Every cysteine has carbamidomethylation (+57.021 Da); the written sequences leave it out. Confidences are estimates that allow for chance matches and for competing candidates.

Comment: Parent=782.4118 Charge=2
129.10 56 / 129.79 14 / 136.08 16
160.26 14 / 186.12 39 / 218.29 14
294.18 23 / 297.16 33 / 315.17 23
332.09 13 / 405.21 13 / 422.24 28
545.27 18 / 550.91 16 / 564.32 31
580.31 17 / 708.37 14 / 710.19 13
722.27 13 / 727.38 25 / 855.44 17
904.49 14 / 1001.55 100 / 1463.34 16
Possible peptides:
1. GKEFTPPVQAAYQK (90%)
Share of listed intensity explained: 73% | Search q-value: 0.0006 | From protein: Hemoglobin subunit beta (HBB, P68871) | Protein positions: 120-133 | Species: Homo sapiens | Observed mass: 1562.809 Da | Order not fixed by the main ion series: G1-K2, F4-T5, P7-V8, A10-K14
Explained peaks: 580.31: y5; 708.37: y6 +Q; 904.49: y8 +PV; 1001.55: y9 +P; 186.12: b2 +GK; 315.17: b3 +E; 129.10: y1-H2O; 297.16: b3-H2O; 545.27: b5-H2O; 294.18: internal-PPV; 405.21: internal-KEF; 422.24: internal-PPVQ; 564.32: internal-PPVQAA; 136.08: immonium Y

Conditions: The biological source of the sample is Homo sapiens. The sample: material: subcutaneous abdominal adipose tissue; clinical group: morbid obesity; time: baseline (at surgery). Digest: trypsin. Acquired on Q Exactive HF with HCD.